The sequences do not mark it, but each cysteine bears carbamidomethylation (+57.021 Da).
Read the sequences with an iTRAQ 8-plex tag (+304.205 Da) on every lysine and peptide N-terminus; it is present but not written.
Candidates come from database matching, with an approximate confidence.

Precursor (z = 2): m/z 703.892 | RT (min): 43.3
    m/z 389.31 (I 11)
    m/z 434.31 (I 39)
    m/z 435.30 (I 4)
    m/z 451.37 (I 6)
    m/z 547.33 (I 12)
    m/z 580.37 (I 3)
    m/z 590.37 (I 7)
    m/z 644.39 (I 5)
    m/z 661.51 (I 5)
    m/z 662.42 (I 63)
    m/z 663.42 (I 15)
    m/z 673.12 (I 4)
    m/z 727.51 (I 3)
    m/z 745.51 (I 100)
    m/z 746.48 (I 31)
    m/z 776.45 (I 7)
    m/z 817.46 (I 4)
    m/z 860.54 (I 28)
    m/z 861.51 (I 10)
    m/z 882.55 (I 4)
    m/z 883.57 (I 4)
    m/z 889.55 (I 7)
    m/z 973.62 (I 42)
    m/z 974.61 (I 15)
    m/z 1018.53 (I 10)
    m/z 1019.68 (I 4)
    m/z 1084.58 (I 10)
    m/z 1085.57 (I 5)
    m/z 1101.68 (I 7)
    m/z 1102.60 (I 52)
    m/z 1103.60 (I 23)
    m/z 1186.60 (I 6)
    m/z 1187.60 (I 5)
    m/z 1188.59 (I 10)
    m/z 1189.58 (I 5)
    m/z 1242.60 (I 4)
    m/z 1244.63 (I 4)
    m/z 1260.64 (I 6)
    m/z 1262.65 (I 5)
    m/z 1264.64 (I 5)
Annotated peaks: {"y3": 389.31, "b1": 434.31, "b1 isotope": 435.30, "b2": 547.33, "b3-H2O": 644.39, "b3": 662.42, "b3 isotope": 663.42, "y7-H2O": 727.51, "y7": 745.51, "y7 isotope": 746.48, "b5": 776.45, "y8": 860.54, "y8 isotope": 861.51, "b6": 889.55, "y9": 973.62, "y9 isotope": 974.61, "b7": 1018.53, "b7 isotope": 1019.68, "b8-H2O": 1101.68}
Matches: {"EIDGGLETIR": 0.99}
Mods: only the fixed ones; Chemical formula: C53[13C]7H103N16[15N]O21; Theoretical neutral mass: 1405.7720 Da; Matched intensity: 70%; Backbone bonds with an ion: 6 of 9; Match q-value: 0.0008

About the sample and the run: The sample under study is from Rattus rattus. Conditions of this sample: material: INS-1E insulinoma cells; strain: INS-1E. Digested with trypsin. Acquisition details: instrument LTQ Orbitrap Velos, fragmentation CID. Fragment m/z values are accurate only to about 0.5.